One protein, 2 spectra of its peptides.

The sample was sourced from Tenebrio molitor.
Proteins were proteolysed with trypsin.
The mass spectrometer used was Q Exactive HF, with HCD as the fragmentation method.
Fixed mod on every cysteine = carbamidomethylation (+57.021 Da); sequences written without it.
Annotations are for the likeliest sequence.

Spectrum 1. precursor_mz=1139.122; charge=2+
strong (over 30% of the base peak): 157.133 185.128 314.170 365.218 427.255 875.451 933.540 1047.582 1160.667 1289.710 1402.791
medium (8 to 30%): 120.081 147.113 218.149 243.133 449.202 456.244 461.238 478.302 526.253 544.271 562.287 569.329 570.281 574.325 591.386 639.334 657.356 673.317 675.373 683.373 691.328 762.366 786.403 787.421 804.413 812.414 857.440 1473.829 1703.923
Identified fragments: 120.081 = F immonium, 147.113 = y1+, 157.133 = a2+, 185.128 = b2+, 218.149 = y2+, 243.133 = internal IE, 314.170 = b3+, 365.218 = y3+, 427.255 = b4+, 449.202 = internal FTEA, 456.244 = internal PSSAL, 478.302 = y4+, 569.329 = internal PSSALL, 574.325 = b5+, 591.386 = y5+, 657.356 = b6-H2O+, 675.373 = b6+, 786.403 = b7-H2O+, 804.413 = b7+, 857.440 = b8-H2O+, 875.451 = b8+, 933.540 = y9+, 1047.582 = y10+, 1160.667 = y11+, 1289.710 = y12+, 1402.791 = y13+, 1473.829 = y14+, 1703.923 = y16+
Sequences that fit: {"AIELFTEAIELNPSSALLFAK": 0.99}

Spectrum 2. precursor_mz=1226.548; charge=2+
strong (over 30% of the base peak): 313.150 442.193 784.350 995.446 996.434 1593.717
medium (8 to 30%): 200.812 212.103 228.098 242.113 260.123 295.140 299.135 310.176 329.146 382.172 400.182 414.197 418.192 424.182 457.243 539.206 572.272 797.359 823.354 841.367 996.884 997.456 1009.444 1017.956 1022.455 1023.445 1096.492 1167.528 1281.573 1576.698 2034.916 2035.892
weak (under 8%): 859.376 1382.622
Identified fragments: 212.103 = internal PN, 228.098 = b3-H2O+, 242.113 = internal SAT-H2O, 260.123 = internal SAT, 295.140 = internal TPN-H2O, 299.135 = b4-H2O+, 310.176 = y2+, 313.150 = internal TPN, 400.182 = b5-H2O+, 414.197 = internal TPNT, 418.192 = b5+, 424.182 = internal PNPD, 442.193 = internal PNTE, 457.243 = y3+, 539.206 = internal PNPDD, 572.272 = y4+, 784.350 = y6+, 797.359 = y14++, 841.367 = b9-H2O+, 859.376 = b9+, 995.446 = y8+, 1009.444 = y18-NH3++, 1017.956 = y18++, 1096.492 = y9+, 1167.528 = y10+, 1281.573 = y11+, 1382.622 = y12+, 1576.698 = y14-NH3+, 1593.717 = y14+, 2034.916 = y18+
Sequences that fit: {"ASSATPNTEPNTNATPNPDDFYK": 0.99}

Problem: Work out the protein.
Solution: STI1 domain-containing protein (GEV33_003896, A0A8J6HP52).

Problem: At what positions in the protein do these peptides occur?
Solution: AIELFTEAIELNPSSALLFAK (129-149), ASSATPNTEPNTNATPNPDDFYK (260-282).

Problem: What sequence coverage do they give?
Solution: A total of 44 of 375 residues (12%).